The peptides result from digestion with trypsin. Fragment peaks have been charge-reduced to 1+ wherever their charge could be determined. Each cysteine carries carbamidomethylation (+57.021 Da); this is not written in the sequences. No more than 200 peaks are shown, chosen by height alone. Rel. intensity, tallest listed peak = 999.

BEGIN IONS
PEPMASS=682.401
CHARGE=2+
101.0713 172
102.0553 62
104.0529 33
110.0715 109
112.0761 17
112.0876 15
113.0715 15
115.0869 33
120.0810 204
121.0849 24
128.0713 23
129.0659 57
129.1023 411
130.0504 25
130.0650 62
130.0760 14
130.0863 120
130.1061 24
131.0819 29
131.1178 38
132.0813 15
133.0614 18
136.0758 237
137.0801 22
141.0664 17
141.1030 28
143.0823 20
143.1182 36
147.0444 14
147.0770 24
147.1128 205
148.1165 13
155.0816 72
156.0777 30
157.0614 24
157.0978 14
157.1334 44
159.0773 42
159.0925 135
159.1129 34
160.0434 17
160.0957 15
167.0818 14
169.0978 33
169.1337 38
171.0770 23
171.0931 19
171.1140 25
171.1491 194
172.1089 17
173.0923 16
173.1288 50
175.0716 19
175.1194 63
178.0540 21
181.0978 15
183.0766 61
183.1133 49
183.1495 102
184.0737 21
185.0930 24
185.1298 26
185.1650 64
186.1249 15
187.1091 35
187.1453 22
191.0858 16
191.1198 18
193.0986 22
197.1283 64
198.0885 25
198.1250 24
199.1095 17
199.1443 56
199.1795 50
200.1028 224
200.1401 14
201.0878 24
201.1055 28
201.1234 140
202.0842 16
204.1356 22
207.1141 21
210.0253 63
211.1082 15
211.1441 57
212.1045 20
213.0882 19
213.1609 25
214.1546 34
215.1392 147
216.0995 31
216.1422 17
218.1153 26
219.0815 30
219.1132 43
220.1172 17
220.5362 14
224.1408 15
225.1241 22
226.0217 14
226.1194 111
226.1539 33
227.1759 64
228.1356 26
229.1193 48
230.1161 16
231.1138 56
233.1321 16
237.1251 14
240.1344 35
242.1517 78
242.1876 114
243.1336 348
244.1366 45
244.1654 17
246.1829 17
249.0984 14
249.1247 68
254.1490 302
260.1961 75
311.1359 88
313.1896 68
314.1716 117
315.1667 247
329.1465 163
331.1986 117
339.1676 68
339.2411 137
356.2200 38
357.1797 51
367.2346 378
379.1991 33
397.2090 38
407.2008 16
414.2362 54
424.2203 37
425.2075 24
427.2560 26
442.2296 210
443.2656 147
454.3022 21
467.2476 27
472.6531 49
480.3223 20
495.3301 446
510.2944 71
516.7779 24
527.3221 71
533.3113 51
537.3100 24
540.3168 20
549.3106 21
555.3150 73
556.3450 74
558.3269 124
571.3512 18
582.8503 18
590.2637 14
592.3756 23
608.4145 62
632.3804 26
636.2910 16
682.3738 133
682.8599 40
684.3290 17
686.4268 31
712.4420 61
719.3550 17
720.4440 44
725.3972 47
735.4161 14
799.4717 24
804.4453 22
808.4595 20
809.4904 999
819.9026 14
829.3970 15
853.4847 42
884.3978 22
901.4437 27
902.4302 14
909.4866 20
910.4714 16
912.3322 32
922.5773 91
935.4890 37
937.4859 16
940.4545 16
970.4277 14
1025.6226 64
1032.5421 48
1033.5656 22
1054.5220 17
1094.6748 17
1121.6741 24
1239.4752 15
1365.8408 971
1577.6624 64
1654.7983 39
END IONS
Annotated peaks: 101.07 [immonium Q], 102.06 [immonium E], 200.10 [y2-H2O], 201.09 [y2-NH3], 201.11 [y2-H2O iso1], 215.14 [a2], 216.14 [a2 iso1], 218.12 [y2], 225.12 [b2-H2O], 243.13 [b2], 244.14 [b2 iso1], 254.15 [int PGV], 311.14 [int EAQ-H2O], 313.19 [int AQL], 314.17 [b3], 315.17 [y3], 329.15 [int EAQ], 339.24 [int LKP], 367.23 [int LPGV], 414.24 [a4], 424.22 [b4-H2O], 425.21 [b4-NH3], 442.23 [b4], 443.27 [y4], 495.33 [int PGVLK], 527.32 [a5], 537.31 [b5-H2O], 555.32 [b5], 556.35 [y5], 712.44 [y7], 808.46 [b8], 809.49 [y8], 922.58 [y9], 1121.67 [y11]
Rank 1: LEAQLPGVLKPQA (99%)
Modified residues: none
Matched intensity: 39%
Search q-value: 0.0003
Order not shown by the fragments: L1-E2, G7-V8, Q12-A13